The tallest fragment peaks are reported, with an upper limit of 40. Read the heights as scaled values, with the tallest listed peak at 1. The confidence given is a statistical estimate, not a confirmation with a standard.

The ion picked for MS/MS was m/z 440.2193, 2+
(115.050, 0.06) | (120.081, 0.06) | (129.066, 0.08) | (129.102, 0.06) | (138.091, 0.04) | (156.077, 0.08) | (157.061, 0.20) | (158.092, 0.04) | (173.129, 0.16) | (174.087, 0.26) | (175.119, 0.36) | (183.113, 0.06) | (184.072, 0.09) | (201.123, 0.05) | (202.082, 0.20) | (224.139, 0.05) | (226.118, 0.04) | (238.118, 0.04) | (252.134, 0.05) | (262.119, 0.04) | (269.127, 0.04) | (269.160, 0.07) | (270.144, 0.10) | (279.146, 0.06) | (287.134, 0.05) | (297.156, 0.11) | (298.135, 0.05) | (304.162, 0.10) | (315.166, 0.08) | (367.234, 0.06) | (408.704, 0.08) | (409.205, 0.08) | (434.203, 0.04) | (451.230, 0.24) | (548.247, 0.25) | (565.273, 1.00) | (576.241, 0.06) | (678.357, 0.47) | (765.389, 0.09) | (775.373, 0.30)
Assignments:
175.119	y1
304.162	y2
451.230	y3
565.273	y4
678.357	y5
765.389	y6
202.082	b2
315.166	b3
158.092	y1-NH3
287.134	y2-NH3
434.203	y3-NH3
548.247	y4-NH3
184.072	b2-H2O
297.156	b3-H2O
174.087	a2
173.129	internal SI-CO
183.113	internal SI-H2O
201.123	internal SI
262.119	internal NF
120.081	imm. F
Proposed sequence: NSINFER [0.99]
Calculated mass: 878.4246 Da; Matched intensity: 70%; Cleavages seen: 6 of 6; From protein: Cyclin-G1 (CCNG1, P51959); Protein's organism: Homo sapiens; Observed mass: 878.424 Da; Order taken from the database: none

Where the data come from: Biological source: Homo sapiens. The protease here was trypsin. Dissociation method: HCD.